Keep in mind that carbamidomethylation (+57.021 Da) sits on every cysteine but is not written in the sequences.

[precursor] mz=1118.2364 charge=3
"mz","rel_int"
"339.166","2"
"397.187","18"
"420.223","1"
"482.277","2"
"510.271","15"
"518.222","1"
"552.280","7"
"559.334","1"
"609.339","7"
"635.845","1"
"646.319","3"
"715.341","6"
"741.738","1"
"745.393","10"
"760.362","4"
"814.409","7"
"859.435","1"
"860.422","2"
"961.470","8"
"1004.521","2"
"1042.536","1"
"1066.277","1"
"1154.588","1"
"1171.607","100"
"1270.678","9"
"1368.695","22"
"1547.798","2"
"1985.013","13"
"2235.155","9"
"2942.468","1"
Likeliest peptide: (pyro)-QWVIVNKPSGFEPPGSVNYVPITDGEQAKGR
Assignment confidence: fairly confident
Alternatives: none in contention
Formula: C152H230N40O46; Precursor mass error: -0.4 ppm; Intensity explained: 85%; Precursor neutral mass: 3351.687 Da; Stretches of unproven order: Q1-V3, N6-E12, P13-Y19, P21-I22, G25-E26, Q27-R31
Fragment annotation: y5 = 559.334; y7 = 745.393; y8 = 860.422; y9 = 961.470; y11 = 1171.607; y12 = 1270.678; y12²⁺ = 635.845; y19 = 1985.013; b3 = 397.187; b4 = 510.271; b5 = 609.339; b12 = 1368.695; y11-NH3 = 1154.588; a4 = 482.277; int(PPGS) = 339.166; int(PSGFE) = 518.222; int(PPGSVN) = 552.280

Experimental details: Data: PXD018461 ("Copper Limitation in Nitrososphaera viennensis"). Source organism: Nitrososphaera viennensis EN76. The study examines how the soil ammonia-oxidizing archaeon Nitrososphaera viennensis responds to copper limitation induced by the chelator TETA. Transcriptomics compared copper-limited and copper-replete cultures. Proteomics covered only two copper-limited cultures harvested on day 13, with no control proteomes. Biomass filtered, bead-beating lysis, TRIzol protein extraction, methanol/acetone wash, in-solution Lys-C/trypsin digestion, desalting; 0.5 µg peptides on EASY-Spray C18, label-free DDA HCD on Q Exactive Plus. Recorded for this sample: strain: EN76; material: cells; treatment: copper limitation (TETA chelator); time: 13 days; extract: TRIzol protein extract. The proteins were cleaved with trypsin. Data were collected on Q Exactive Plus. Multiply charged fragments may be listed at their singly charged m/z, since the data were charge-deconvoluted.